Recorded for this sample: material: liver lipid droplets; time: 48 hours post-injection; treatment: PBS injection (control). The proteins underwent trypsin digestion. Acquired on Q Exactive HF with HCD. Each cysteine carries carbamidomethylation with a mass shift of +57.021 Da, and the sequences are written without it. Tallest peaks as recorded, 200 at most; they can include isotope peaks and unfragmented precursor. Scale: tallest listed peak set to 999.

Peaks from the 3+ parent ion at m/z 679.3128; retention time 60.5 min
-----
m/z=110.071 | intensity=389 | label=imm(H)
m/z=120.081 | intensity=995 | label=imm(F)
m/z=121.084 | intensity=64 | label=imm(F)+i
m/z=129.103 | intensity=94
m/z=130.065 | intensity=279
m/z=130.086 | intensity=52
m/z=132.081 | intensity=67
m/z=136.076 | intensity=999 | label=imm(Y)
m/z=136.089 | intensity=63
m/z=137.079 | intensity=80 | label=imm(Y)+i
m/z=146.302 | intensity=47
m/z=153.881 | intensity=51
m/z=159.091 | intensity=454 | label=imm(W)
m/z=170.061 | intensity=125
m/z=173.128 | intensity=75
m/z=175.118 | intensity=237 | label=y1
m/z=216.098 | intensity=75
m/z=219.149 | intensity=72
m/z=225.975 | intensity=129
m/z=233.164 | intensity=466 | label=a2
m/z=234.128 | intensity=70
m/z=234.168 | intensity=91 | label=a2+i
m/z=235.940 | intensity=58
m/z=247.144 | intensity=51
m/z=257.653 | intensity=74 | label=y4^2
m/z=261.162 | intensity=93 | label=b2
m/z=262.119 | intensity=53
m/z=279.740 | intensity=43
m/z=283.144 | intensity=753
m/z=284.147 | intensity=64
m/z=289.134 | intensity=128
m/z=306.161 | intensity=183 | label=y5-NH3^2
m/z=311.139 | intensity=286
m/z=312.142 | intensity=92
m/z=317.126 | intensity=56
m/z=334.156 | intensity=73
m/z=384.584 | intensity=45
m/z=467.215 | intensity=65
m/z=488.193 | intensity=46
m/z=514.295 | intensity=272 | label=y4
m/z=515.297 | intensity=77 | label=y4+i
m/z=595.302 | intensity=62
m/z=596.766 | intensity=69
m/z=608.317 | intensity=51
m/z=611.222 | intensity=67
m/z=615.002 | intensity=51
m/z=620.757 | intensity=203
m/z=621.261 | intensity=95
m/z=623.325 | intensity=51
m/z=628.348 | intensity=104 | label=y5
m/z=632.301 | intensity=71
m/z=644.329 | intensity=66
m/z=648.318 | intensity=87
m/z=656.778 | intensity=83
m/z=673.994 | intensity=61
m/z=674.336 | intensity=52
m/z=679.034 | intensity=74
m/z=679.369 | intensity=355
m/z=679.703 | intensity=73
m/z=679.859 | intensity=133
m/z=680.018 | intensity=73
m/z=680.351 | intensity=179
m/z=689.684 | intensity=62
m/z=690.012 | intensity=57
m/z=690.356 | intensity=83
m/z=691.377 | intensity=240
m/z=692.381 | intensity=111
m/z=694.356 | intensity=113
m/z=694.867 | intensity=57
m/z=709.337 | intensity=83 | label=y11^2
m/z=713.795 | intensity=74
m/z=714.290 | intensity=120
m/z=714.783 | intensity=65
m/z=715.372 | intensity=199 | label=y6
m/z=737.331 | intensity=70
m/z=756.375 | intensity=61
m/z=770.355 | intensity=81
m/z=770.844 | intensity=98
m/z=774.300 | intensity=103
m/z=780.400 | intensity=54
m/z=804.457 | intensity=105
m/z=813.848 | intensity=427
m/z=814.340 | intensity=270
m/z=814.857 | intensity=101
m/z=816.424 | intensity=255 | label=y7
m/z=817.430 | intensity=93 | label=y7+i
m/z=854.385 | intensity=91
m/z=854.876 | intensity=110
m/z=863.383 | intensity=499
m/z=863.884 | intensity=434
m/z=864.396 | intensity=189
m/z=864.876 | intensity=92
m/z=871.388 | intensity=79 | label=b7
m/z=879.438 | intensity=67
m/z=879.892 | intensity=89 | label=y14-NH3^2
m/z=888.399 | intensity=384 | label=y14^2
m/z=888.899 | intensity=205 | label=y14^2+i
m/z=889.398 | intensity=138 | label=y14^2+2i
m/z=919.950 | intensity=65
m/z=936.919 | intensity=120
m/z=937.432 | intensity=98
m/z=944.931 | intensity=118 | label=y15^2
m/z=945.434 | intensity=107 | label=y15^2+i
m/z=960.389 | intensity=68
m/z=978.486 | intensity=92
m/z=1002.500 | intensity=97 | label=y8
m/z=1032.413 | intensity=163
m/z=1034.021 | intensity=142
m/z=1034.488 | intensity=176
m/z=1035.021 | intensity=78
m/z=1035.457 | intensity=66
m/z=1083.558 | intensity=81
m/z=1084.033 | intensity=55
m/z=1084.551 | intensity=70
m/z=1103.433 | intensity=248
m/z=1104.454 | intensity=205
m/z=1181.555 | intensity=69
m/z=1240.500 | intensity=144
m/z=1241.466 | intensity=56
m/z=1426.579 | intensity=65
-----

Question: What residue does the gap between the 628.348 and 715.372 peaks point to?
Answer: They sit 87.024 apart, and that matches serine (S) (residue mass 87.032).

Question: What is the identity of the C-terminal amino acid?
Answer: Arginine, written R.

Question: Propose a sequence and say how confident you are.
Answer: FLGWDHDYWTSNPLER
Match probability: 0.99